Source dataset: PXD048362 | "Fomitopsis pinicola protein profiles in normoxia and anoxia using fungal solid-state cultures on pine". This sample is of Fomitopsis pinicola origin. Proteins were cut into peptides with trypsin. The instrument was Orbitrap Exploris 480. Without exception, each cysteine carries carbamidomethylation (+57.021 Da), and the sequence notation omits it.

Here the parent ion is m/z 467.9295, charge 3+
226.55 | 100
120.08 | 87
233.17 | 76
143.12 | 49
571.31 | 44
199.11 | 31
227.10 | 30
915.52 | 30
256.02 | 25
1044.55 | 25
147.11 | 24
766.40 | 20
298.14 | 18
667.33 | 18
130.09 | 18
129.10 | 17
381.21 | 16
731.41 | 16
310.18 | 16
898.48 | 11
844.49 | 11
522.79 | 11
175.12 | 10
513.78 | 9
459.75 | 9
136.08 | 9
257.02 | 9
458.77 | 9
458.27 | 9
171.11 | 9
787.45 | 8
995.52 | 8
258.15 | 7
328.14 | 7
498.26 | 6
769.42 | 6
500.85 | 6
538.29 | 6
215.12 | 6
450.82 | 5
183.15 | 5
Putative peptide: FLPEAIGREIEK
Chance of being right: 50%
Runners-up: FIPEAIGREIEK (50%)
Precursor neutral mass: 1400.767 Da
Fragment matches (top candidate):
y1+	147.11
y6+	731.41
y7+	844.49
y8+	915.52
y8++	458.27
y9+	1044.55
y9++	522.79
y10++	571.31
y10+++	381.21
y1-H2O+	129.10
y1-NH3+	130.09
y2-H2O+	258.15
y9-H2O++	513.78
b9-H2O+	995.52
b9-H2O++	498.26
a2+	233.17
internal-IG-CO	143.12
internal-IG	171.11
internal-PE-CO	199.11
internal-PE	227.10
internal-PEA	298.14
F immonium	120.08
y8++ isotope	458.77